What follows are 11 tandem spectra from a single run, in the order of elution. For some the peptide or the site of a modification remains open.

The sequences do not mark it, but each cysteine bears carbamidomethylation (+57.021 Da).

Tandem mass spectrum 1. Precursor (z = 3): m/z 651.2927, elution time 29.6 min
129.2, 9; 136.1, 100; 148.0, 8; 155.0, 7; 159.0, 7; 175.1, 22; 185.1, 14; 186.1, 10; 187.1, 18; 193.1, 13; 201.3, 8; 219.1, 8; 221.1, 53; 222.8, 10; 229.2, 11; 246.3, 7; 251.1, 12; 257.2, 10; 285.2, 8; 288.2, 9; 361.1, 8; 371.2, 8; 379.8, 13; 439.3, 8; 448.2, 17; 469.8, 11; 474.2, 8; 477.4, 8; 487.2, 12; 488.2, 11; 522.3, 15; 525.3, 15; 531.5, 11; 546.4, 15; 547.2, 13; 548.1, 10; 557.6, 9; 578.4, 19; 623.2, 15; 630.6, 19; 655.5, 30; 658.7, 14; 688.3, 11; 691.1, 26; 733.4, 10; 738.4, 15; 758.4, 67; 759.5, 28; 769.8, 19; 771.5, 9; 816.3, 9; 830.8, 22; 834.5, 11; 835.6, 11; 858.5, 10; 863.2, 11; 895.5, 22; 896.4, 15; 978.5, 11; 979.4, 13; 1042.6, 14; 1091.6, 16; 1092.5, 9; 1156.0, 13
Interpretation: YGEGTAM[+15.9949]AIM[+15.9949]HPDNSVAR 90%
Mods: oxidation on M7 and oxidation on M10
Peak labels: 175.1 (y1); 246.3 (y2); 546.4 (y5); 758.4 (y7); 379.8 (y7^2+); 895.5 (y8); 1042.6 (y9); 578.4 (y10^2+); 221.1 (b2); 229.2 (y2-NH3); 193.1 (a2); 136.1 (imm. Y); 759.5 (y7 13C); 896.4 (y8 13C)

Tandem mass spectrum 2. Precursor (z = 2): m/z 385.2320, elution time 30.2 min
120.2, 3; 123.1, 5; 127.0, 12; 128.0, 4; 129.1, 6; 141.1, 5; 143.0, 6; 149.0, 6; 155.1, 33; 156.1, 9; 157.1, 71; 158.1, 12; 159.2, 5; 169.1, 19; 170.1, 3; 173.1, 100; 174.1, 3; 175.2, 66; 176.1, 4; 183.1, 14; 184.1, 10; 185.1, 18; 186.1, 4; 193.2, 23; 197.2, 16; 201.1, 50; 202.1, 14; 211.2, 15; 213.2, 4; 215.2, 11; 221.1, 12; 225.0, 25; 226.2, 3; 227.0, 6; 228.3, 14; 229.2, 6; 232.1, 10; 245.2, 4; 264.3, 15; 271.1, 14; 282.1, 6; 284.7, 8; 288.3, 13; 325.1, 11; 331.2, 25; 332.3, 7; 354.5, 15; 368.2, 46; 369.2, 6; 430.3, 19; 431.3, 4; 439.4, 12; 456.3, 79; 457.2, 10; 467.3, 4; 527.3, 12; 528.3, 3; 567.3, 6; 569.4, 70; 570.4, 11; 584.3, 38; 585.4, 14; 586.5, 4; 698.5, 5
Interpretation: AEIAPLR 98%
Mods: none | From protein: Flavin-dependent thymidylate synthase (thyX, A0QVT0) | Protein positions: 2-8
Peak labels: 175.2 (y1); 288.3 (y2); 456.3 (y4); 569.4 (y5); 698.5 (y6); 201.1 (b2); 157.1 (y1-H2O); 183.1 (b2-H2O); 173.1 (a2); 457.2 (y4 13C); 570.4 (y5 13C)

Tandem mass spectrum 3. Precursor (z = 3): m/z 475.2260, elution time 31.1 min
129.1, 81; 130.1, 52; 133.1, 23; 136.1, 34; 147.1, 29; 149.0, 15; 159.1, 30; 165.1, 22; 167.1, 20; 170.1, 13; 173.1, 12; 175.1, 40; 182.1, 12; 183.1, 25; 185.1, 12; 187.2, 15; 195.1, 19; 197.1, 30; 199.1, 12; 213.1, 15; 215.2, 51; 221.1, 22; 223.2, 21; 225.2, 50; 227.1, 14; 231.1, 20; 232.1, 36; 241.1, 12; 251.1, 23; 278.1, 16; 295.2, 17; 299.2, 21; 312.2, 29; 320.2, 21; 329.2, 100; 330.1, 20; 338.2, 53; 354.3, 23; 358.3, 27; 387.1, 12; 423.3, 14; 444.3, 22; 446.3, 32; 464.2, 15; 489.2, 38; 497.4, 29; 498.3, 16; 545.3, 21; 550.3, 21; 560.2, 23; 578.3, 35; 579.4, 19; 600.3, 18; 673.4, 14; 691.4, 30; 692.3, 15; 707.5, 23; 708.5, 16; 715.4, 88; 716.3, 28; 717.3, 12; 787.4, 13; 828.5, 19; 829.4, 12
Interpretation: EELSHLPECPGR 99%
Mods: only the fixed ones
Peak labels: 175.1 (y1); 232.1 (y2); 329.2 (y3); 165.1 (y3^2+); 489.2 (y4); 715.4 (y6); 358.3 (y6^2+); 828.5 (y7); 600.3 (y5-H2O); 241.1 (b2-H2O); 716.3 (y6 13C); 829.4 (y7 13C)

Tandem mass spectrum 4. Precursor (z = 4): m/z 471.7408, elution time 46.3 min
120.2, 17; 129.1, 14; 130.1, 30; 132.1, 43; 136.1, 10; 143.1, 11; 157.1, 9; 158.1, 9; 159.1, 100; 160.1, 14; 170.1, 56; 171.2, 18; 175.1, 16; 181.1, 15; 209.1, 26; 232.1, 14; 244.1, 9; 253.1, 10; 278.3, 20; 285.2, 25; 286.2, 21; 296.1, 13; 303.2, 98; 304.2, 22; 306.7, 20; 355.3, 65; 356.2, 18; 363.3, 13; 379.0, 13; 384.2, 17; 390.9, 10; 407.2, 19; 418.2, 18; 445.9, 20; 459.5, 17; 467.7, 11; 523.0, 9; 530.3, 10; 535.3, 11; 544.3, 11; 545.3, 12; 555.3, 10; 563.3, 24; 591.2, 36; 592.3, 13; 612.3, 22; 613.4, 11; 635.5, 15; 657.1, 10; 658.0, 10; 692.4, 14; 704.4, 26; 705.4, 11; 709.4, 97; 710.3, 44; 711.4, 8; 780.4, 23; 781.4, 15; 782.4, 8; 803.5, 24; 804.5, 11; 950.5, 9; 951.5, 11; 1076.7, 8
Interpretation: WGLNHLVFHAPGHDQR 99%
Mods: none | From protein: F420-dependent glucose-6-phosphate dehydrogenase (fgd, A0QQJ4) | Protein positions: 303-318
Peak labels: 175.1 (y1); 303.2 (y2); 418.2 (y3); 555.3 (y4); 278.3 (y4^2+); 612.3 (y5); 709.4 (y6); 355.3 (y6^2+); 780.4 (y7); 390.9 (y7^2+); 459.5 (y8^2+); 244.1 (b2); 157.1 (y1-H2O); 285.2 (y2-H2O); 591.2 (b5-NH3); 704.4 (b6-NH3); 803.5 (b7-NH3); 306.7 (y5^2+ or y8^3+); 120.2 (imm. F); 159.1 (imm. W); 592.3 (b5-NH3 13C); 613.4 (y5 13C); 705.4 (b6-NH3 13C); 710.3 (y6 13C); 781.4 (y7 13C); 804.5 (b7-NH3 13C)

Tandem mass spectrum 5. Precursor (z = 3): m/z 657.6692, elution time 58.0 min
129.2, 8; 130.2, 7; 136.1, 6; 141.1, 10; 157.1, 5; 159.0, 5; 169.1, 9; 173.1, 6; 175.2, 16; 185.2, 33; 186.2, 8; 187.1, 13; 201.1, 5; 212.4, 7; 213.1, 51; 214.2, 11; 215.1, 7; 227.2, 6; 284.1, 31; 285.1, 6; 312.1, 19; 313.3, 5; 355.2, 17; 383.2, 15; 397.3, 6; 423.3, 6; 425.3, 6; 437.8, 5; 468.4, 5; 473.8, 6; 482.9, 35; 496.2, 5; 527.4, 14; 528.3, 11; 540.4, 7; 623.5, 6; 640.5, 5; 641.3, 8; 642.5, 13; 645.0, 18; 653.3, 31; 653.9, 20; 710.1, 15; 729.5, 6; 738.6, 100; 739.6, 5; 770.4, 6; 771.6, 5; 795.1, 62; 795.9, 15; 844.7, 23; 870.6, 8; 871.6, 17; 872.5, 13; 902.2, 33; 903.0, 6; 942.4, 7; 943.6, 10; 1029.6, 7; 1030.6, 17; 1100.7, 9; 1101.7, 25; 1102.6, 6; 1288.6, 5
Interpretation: APDVLGLPEDQQRETFR 99%
Mods: none | From protein: Arginine--tRNA ligase (argS, Q9X5M0) | Protein positions: 211-227
Peak labels: 175.2 (y1); 423.3 (y3); 212.4 (y3^2+); 482.9 (y7^2+); 540.4 (y8^2+); 653.3 (y10^2+); 710.1 (y11^2+); 738.6 (y12^2+); 795.1 (y13^2+); 844.7 (y14^2+); 902.2 (y15^2+); 169.1 (b2); 284.1 (b3); 383.2 (b4); 496.2 (b5); 157.1 (y1-H2O); 1288.6 (y10-NH3); 729.5 (y12-H2O^2+); 437.8 (b9-H2O^2+); 623.5 (b12-H2O^2+); 141.1 (a2)

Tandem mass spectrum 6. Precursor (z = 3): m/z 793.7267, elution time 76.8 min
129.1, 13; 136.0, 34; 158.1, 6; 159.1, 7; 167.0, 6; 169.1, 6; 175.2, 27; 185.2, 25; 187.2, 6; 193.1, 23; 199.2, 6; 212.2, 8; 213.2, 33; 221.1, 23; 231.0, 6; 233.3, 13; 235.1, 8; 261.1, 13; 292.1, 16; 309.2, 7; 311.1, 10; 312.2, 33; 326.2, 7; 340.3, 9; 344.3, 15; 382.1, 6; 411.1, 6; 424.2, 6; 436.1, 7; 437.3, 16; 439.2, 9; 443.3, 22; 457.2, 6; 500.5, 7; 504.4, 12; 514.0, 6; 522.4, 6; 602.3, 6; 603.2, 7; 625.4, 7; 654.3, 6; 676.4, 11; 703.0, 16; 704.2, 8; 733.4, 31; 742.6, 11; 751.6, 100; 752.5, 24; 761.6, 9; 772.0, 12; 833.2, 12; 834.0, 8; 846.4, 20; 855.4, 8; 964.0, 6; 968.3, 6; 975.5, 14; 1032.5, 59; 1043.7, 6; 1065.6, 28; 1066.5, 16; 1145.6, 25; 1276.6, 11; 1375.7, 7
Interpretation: GYAYFLYPPNKPLTETAYDR 99%
Mods: none | From protein: Transcription-repair-coupling factor (mfd, A0R3C5) | Protein positions: 952-971
Peak labels: 175.2 (y1); 625.4 (y5); 855.4 (y7); 1065.6 (y9); 654.3 (y11^2+); 703.0 (y12^2+); 751.6 (y13^2+); 833.2 (y14^2+); 221.1 (b2); 292.1 (b3); 602.3 (b5); 975.5 (b8); 964.0 (b17^2+); 158.1 (y1-NH3); 742.6 (y13-H2O^2+); 193.1 (a2); 136.0 (imm. Y); 1066.5 (y9 13C)

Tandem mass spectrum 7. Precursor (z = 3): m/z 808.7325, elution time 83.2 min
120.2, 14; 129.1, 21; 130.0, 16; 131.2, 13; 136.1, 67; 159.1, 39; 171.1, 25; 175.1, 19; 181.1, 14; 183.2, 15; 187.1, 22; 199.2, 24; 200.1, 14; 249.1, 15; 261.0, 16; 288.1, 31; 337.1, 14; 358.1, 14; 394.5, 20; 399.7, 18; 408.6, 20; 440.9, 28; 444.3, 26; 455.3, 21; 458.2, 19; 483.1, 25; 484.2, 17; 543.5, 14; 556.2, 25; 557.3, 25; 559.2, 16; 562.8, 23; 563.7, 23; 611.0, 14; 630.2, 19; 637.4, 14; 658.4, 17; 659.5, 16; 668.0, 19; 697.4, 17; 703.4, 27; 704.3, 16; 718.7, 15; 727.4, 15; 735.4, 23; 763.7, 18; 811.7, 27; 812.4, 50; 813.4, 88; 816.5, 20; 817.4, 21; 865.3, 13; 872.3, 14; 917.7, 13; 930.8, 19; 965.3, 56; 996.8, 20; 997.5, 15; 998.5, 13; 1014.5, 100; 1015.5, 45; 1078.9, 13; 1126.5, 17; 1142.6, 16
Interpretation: ADLGGDLSGGYYIQPTIFTGHNK 90%
Mods: none | From protein: Probable aldehyde dehydrogenase (MSMEI_0879, I7G4D2) | Protein positions: 374-396
Peak labels: 261.0 (y2); 455.3 (y4); 556.2 (y5); 703.4 (y6); 816.5 (y7); 1014.5 (y9); 1142.6 (y10); 187.1 (b2); 129.1 (y1-H2O); 159.1 (a2); 120.2 (imm. F); 136.1 (imm. Y); 704.3 (y6 13C); 1015.5 (y9 13C)

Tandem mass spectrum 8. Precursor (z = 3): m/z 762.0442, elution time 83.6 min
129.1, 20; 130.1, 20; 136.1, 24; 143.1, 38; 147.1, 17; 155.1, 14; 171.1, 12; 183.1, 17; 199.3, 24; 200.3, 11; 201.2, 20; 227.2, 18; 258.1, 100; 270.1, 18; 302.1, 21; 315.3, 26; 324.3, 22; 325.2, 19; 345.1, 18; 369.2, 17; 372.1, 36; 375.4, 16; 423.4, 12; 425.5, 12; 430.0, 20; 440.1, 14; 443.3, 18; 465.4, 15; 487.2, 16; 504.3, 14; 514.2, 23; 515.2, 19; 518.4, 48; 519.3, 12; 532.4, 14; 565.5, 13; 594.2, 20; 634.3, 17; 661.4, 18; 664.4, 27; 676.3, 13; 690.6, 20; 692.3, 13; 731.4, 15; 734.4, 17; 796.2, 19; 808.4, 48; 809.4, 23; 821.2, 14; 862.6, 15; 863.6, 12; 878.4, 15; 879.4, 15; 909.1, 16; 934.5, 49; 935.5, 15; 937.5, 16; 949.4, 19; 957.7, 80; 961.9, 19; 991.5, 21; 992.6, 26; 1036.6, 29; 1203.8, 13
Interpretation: DGLVAHVGANPGDCIFFAAGPAK 99%
Mods: only the fixed ones | From protein: Aspartate--tRNA(Asp/Asn) ligase (aspS, A0QWN3) | Protein positions: 367-389
Peak labels: 147.1 (y1); 315.3 (y3); 372.1 (y4); 443.3 (y5); 514.2 (y6); 661.4 (y7); 808.4 (y8); 676.3 (y13^2+); 692.3 (b7); 375.4 (b8^2+); 934.5 (b10); 129.1 (y1-H2O); 155.1 (b2-H2O); 731.4 (b8-H2O); 258.1 (a3); 809.4 (y8 13C); 935.5 (b10 13C)

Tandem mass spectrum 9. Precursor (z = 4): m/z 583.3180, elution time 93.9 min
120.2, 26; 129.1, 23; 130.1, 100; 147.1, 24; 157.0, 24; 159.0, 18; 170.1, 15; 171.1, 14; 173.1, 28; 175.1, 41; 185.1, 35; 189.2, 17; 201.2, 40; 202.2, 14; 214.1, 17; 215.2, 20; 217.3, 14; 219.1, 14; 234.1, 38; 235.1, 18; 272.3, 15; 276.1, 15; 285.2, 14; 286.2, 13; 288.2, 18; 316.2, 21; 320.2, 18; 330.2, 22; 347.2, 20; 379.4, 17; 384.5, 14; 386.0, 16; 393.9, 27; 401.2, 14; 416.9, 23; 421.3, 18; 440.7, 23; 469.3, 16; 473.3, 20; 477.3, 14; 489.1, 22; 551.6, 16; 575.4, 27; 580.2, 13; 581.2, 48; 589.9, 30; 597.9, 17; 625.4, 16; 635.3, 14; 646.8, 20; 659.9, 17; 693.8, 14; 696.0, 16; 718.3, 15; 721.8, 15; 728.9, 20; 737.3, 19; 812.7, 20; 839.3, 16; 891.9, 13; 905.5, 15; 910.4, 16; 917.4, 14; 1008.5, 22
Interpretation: TSVLIVEDEESLADPLAFLLR 45% / TTDFGAFVSLLPGRDGLVHISK 15%
Another sequence also explains some of the peaks.
Peak labels, assuming the first: 175.1 (y1); 737.3 (y13^2+); 189.2 (b2); 693.8 (b13^2+); 891.9 (b17^2+); 201.2 (y3^2+ or b4^2+); 288.2 (y2 or b3); 401.2 (y3 or b4); 120.2 (imm. F)

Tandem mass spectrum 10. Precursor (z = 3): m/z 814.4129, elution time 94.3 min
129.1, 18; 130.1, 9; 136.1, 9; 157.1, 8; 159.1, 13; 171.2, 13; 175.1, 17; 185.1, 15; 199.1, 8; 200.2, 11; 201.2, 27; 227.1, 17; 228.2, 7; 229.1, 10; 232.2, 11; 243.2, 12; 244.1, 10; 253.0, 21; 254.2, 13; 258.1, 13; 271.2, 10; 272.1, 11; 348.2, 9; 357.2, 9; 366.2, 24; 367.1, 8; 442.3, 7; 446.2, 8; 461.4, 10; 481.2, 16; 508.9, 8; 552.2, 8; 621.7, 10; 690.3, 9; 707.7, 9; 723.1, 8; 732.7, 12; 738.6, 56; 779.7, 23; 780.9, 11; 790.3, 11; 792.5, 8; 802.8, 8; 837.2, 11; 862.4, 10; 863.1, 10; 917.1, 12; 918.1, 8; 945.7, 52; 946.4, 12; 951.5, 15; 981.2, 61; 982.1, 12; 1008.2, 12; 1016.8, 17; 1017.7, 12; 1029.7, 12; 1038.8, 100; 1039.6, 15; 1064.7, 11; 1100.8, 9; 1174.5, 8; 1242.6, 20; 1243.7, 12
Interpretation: DLHDAGCDIITITQYLRPSPR 99%
Mods: only the fixed ones | From protein: Lipoyl synthase (lipA, A0R075) | Protein positions: 235-255
Peak labels: 175.1 (y1); 272.1 (y2); 1016.8 (y8); 508.9 (y8^2+); 723.1 (y12^2+); 779.7 (y13^2+); 837.2 (y14^2+); 917.1 (y15^2+); 945.7 (y16^2+); 981.2 (y17^2+); 1038.8 (y18^2+); 738.6 (y19^3+); 229.1 (b2); 366.2 (b3); 481.2 (b4); 552.2 (b5); 157.1 (y1-H2O); 348.2 (b3-H2O); 201.2 (a2); 136.1 (imm. Y); 367.1 (b3 13C); 1017.7 (y8 13C)

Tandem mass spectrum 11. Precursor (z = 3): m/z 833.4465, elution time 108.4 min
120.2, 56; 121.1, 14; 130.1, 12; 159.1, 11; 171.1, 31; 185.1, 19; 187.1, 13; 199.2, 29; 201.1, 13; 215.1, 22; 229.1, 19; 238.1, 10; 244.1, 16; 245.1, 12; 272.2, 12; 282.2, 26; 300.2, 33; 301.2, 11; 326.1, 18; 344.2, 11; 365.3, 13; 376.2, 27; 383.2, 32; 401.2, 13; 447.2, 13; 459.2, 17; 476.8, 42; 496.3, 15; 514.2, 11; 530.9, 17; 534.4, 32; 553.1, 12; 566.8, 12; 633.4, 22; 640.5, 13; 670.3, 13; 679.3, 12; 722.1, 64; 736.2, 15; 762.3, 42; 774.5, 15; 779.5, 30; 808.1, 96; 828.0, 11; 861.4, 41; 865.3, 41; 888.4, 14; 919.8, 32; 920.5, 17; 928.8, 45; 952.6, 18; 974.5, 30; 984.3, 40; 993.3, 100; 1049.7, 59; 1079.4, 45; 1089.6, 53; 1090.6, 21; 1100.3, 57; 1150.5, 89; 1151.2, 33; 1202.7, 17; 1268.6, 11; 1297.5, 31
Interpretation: TPTTLEQLGDFIDDVAAGLPLRR 90%
Mods: none | From protein: Oxidoreductase, short chain dehydrogenase/reductase family protein (MSMEG_6753, A0R723) | Protein positions: 182-204
Peak labels: 952.6 (y9); 476.8 (y9^2+); 534.4 (y10^2+); 722.1 (y13^2+); 779.5 (y14^2+); 808.1 (y15^2+); 928.8 (y17^2+); 993.3 (y18^2+); 1049.7 (y19^2+); 1100.3 (y20^2+); 1150.5 (y21^2+); 199.2 (b2); 300.2 (b3); 401.2 (b4); 514.2 (b5); 282.2 (b3-H2O); 383.2 (b4-H2O); 496.3 (b5-H2O); 171.1 (a2); 272.2 (a3); 120.2 (imm. F)

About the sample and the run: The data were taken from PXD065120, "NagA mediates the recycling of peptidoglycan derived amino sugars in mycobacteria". Organism(s): Mycolicibacterium smegmatis. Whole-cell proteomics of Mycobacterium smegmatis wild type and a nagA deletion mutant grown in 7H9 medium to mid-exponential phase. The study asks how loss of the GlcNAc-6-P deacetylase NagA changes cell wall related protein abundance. Sample conditions: material: whole cells; medium: Middlebrook 7H9; time: mid-exponential phase (OD600 0.8); genotype: nagA deletion mutant. The digest was prepared with trypsin. For these measurements the instrument was Orbitrap Fusion. Fragment tolerance: 0.5 m/z.